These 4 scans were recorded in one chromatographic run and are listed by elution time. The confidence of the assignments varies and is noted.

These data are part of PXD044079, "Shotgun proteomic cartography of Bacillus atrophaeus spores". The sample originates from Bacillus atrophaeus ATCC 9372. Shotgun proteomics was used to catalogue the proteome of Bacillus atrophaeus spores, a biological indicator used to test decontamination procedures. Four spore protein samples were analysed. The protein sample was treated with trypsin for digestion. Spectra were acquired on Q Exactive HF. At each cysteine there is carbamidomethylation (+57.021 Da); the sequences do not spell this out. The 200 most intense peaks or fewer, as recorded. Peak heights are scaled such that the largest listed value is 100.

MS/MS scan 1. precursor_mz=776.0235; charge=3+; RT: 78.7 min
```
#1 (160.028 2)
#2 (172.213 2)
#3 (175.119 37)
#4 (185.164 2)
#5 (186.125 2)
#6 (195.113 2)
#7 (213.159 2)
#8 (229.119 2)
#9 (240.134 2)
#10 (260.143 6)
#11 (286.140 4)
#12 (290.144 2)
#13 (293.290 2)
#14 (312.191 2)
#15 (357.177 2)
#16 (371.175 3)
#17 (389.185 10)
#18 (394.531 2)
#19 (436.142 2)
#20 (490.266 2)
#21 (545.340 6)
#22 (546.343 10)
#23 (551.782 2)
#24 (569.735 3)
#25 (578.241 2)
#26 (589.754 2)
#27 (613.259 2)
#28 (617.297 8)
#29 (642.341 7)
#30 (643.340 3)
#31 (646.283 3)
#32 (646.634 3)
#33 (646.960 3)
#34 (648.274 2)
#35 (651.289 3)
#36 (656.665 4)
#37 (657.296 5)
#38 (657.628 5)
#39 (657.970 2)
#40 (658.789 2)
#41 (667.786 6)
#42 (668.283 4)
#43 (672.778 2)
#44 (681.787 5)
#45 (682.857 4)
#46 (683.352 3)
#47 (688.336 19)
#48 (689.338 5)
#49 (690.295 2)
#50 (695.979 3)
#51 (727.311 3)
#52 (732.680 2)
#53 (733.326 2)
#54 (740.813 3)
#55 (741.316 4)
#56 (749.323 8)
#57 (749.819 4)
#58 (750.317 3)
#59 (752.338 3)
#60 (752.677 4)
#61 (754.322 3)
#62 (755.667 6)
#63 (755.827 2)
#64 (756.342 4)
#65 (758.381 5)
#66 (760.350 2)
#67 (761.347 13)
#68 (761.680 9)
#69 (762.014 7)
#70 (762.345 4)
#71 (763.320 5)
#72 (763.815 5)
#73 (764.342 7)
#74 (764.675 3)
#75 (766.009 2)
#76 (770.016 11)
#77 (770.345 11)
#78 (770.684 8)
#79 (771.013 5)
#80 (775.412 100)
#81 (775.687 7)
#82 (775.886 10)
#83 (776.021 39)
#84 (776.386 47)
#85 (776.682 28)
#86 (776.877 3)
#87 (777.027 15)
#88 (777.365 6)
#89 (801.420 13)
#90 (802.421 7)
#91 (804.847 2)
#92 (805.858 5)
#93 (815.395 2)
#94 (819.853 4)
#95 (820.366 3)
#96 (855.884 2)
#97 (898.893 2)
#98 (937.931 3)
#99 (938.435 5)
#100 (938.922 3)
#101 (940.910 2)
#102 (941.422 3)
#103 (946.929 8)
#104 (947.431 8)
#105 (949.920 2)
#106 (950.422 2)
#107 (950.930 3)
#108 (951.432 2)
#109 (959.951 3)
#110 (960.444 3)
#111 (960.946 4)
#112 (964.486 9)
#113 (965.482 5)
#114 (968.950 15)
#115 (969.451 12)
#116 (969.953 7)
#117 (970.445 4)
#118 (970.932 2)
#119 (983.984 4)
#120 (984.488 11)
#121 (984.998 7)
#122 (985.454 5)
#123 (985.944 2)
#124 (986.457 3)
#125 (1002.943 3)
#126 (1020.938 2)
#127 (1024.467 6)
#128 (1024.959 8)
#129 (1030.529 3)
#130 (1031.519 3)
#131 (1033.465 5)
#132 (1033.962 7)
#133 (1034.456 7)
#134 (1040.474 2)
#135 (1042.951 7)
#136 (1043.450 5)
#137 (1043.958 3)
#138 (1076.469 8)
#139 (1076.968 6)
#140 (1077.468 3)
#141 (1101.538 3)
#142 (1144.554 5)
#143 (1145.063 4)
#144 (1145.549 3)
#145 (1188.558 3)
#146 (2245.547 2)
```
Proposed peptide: AGIDASTNQLESHYLAGGNVDR, carrying a potassium ion in place of a proton (+37.956 Da) at an undetermined site
Assignment confidence: probable
Protein match: Flotillin-like protein FloA (floA, A0ABM5LZ58)
Taxon: Bacillus atrophaeus
Measured neutral mass: 2325.049 Da
Matched peaks: 175.12 y1, 290.14 y2, 195.11 y3^2, 617.30 y6, 688.34 y7, 801.42 y8, 964.49 y9, 1101.54 y10, 1188.56 y11, 855.88 y15^2, 949.92 y17^2, 985.45 y18^2, 1042.95 y19^2, 752.34 y21^3, 357.18 b4, 681.79 b13^2, 763.32 b14^2, 819.85 b15^2, 1076.47 b21^2, 940.91 y17-H2O^2, 941.42 y17-NH3^2, 672.78 b13-H2O^2, 754.32 b14-H2O^2, 770.02 prec-H2O^3, 776.02 prec^3, 286.14 GID internal, 689.34 y7 M+1, 752.68 y21^3 M+1, 763.82 b14^2 M+1, 770.35 prec-H2O^3 M+1, 770.68 prec-H2O^3 M+2, 771.01 prec-H2O^3 M+3, 802.42 y8 M+1, 950.42 y17^2 M+1, 950.93 y17^2 M+2, 951.43 y17^2 M+3, 965.48 y9 M+1, 1043.45 y19^2 M+1, 1043.96 y19^2 M+2, 1076.97 b21^2 M+1, 1077.47 b21^2 M+2

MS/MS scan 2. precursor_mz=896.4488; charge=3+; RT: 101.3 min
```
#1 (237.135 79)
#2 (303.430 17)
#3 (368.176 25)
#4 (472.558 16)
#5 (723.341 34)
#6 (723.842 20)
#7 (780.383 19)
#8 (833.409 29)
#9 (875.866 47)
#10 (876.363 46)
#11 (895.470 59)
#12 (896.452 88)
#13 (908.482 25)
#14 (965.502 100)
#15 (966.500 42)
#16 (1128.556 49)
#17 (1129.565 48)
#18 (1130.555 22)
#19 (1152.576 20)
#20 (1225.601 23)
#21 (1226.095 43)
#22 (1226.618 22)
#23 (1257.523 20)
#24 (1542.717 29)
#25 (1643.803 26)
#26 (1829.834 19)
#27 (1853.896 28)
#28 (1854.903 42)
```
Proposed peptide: VHMASIGHPLTGDELYGGSTFILDR with an M+1 precursor
Assignment confidence: probable
PTMs: none
Elemental formula: C119H184N32O37S
Protein match: Pseudouridine synthase (BATR1942_02200, A0ABM5LU86)
Taxon: Bacillus atrophaeus
Measured neutral mass: 2686.325 Da (M+1 peak)
Matched peaks: 908.48 y8, 965.50 y9, 1128.56 y10, 1542.72 y14, 1643.80 y15, 1853.90 y17, 1225.60 y23^2, 237.14 b2, 368.18 b3, 833.41 b8, 723.34 b14^2, 723.84 b14^2 M+1, 966.50 y9 M+1, 1129.57 y10 M+1, 1226.10 y23^2 M+1, 1854.90 y17 M+1

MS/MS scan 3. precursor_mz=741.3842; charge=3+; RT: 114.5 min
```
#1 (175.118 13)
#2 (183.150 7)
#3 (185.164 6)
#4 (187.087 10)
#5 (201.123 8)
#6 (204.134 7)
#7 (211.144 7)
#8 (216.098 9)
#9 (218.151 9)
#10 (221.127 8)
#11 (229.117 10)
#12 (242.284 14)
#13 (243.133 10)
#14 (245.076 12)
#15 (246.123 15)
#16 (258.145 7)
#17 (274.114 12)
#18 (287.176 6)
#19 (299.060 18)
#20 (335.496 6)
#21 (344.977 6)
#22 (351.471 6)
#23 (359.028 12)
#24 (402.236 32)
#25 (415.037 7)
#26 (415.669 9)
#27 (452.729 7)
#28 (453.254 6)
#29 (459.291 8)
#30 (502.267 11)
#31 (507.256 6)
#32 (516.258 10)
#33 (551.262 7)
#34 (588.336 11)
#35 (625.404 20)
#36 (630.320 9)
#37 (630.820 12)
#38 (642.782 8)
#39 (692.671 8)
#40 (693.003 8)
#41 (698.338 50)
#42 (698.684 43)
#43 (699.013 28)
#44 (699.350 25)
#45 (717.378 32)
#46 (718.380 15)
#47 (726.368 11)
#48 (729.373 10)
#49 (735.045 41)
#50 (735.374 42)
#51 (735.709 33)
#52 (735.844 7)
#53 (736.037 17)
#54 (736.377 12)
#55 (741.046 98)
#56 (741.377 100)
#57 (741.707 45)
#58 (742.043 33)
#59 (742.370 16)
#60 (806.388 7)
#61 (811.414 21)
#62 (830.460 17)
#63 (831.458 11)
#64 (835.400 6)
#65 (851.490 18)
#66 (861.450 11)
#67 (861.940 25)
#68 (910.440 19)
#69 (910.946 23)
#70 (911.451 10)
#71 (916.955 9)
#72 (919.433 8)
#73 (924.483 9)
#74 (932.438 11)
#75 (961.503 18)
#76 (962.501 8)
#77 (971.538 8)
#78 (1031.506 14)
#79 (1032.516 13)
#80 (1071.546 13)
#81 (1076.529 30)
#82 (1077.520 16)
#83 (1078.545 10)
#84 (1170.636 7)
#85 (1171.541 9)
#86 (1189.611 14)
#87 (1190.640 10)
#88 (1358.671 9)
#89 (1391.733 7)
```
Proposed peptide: KKCGTIDEVIDMIEELQAK with an M+2 precursor
Assignment confidence: confident
PTMs: only the fixed ones
Elemental formula: C94H162N24O33S2
Protein match: DNA ligase (ligA, A0ABN3Z7M8)
Taxon: Bacillus atrophaeus
Measured neutral mass: 2221.131 Da (M+2 peak)
Matched peaks: 218.15 y2, 459.29 y4, 588.34 y5, 717.38 y6, 830.46 y7, 961.50 y8, 1076.53 y9, 1189.61 y10, 932.44 b8, 1031.51 b9, 516.26 b9^2, 630.32 b11^2, 201.12 y2-NH3, 229.12 b4-NH3^2, 507.26 b9-H2O^2, 735.05 prec-NH3^3, 630.82 b11^2 M+1, 718.38 y6 M+1, 735.37 prec-NH3^3 M+1, 735.71 prec-NH3^3 M+2, 736.04 prec-NH3^3 M+3, 831.46 y7 M+1, 962.50 y8 M+1, 1032.52 b9 M+1

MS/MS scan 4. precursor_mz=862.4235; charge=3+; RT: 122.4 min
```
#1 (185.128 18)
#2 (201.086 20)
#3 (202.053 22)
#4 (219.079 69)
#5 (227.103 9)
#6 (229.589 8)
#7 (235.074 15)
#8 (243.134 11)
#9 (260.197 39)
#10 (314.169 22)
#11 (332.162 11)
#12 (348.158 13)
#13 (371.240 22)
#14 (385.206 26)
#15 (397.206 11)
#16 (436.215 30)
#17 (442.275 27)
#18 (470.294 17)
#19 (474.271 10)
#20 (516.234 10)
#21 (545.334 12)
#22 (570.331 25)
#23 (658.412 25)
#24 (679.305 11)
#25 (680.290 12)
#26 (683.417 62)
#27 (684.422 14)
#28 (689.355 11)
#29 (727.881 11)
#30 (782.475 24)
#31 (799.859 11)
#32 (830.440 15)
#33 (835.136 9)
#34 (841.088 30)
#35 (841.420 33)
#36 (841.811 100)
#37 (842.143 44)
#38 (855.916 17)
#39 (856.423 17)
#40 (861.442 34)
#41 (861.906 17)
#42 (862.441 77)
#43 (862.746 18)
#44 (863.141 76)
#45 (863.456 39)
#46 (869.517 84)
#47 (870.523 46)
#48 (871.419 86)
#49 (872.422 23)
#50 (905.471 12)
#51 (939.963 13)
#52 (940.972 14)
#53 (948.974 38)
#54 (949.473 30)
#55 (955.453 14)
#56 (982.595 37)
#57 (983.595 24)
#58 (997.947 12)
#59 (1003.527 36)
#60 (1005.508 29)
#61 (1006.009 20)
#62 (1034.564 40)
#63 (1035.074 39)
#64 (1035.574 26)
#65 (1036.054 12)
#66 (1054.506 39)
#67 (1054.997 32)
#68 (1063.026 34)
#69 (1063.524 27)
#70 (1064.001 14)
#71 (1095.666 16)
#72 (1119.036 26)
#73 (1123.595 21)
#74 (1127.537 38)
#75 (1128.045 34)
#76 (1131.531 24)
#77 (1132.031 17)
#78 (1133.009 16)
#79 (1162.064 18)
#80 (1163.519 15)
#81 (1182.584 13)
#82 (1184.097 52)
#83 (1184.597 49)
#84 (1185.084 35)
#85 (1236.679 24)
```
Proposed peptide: AM[Oxidation]LEDISVLTGGEVITEDLGLDLK and a calcium ion in place of two protons (+37.947 Da), position not fixed by the fragments
Assignment confidence: possible
Measured neutral mass: 2584.249 Da
Matched peaks: 260.20 y2, 545.33 y5, 658.41 y6, 1003.53 y9, 855.92 y16^2, 905.47 y17^2, 948.97 y18^2, 1005.51 y19^2, 1063.03 y20^2, 1127.54 y21^2, 1184.10 y22^2, 219.08 b2, 332.16 b3, 470.29 y4-H2O, 939.96 y18-H2O^2, 1054.51 y20-NH3^2, 1119.04 y21-NH3^2, 397.21 b4-CH4SO, 841.09 prec-CH4SO^3, 841.42 prec-CH4SO^3 M+1, 856.42 y16^2 M+1, 949.47 y18^2 M+1, 1006.01 y19^2 M+1, 1063.52 y20^2 M+1, 1128.05 y21^2 M+1, 1184.60 y22^2 M+1